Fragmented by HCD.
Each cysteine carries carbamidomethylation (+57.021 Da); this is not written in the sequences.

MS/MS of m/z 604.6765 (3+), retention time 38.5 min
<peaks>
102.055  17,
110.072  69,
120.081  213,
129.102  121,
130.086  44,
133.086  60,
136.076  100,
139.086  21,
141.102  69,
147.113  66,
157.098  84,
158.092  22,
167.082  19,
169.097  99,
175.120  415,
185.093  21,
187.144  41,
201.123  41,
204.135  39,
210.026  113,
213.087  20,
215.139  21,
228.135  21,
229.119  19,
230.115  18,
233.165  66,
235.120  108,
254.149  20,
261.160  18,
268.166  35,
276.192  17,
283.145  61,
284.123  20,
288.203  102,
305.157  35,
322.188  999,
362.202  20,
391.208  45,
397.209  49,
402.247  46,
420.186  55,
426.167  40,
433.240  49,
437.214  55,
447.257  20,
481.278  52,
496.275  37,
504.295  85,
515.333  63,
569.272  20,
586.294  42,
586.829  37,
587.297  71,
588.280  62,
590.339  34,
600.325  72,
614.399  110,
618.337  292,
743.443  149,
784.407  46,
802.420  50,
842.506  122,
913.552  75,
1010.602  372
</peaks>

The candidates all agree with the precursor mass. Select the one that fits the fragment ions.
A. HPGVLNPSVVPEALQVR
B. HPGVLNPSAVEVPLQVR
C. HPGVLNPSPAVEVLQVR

Answer: C (HPGVLNPSPAVEVLQVR). Matched b and y fragment ions: 9 for A, 9 for B and 13 for C.

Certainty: 99%
Labelled peaks:
102.055  imm E
110.072  imm H
158.092  y1-NH3
175.120  y1
235.120  b2
254.149  int. PGV
268.166  int. PAV
391.208  b4
397.209  int. PAVE
402.247  y3
481.278  int. PGVLN
496.275  int. PAVEV
504.295  b5
515.333  y4
590.339  a6
600.325  b6-H2O
614.399  y5
618.337  b6
743.443  y6
784.407  b8-H2O
802.420  b8
842.506  y7
913.552  y8
1010.602  y9